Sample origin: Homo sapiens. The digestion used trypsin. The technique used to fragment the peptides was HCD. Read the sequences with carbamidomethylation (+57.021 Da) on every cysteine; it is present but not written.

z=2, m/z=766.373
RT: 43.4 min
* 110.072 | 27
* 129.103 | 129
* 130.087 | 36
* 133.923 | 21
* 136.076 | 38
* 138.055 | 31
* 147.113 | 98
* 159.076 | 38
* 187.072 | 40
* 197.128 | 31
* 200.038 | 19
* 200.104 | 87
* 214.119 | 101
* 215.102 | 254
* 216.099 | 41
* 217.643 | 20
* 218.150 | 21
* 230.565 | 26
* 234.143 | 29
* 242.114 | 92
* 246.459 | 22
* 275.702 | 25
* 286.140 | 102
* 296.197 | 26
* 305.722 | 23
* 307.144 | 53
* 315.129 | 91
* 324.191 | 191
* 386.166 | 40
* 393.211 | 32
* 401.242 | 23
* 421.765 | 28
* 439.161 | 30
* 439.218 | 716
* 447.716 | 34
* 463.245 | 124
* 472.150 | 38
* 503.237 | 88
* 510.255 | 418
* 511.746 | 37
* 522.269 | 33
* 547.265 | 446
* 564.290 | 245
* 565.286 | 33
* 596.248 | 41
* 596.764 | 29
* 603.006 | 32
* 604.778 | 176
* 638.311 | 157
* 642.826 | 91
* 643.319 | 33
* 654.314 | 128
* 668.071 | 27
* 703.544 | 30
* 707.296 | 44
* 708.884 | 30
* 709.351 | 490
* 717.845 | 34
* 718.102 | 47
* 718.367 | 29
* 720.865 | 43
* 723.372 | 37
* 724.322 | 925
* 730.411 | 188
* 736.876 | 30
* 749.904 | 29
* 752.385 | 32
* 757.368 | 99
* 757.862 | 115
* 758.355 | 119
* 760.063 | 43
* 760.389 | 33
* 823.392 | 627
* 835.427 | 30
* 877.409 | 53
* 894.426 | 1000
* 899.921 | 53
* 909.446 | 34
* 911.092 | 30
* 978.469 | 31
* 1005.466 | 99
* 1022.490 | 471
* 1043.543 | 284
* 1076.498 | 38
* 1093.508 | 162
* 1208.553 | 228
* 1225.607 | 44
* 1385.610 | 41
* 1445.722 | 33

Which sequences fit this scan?
(pyro)-QIVDAQAVCTRCK
Match confidence: near certain, 99%
Close rivals: none

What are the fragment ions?
y1-H2O at 129.103, y1-NH3 at 130.087, y1 at 147.113, int. DA-CO at 159.076, int. DA at 187.072, a2 at 197.128, int. AQ at 200.104, int. VD at 215.102, int. VDA at 286.140, a3 at 296.197, y2 at 307.144, int. DAQ at 315.129, b3 at 324.191, int. DAQA at 386.166, b4 at 439.218, y7^2 at 447.716, y3 at 463.245, y8-NH3^2 at 503.237, b5 at 510.255, y8^2 at 511.746, y9^2 at 547.265, y4 at 564.290, y10^2 at 604.778, b6 at 638.311, y11^2 at 654.314, y5-NH3 at 707.296, b7 at 709.351, y5 at 724.322, parent-H2O^2 at 757.368, parent-NH3^2 at 757.862, y6 at 823.392, y7-NH3 at 877.409, y7 at 894.426, y8-NH3 at 1005.466, y8 at 1022.490, y9-NH3 at 1076.498, y9 at 1093.508, y10 at 1208.553, b11 at 1225.607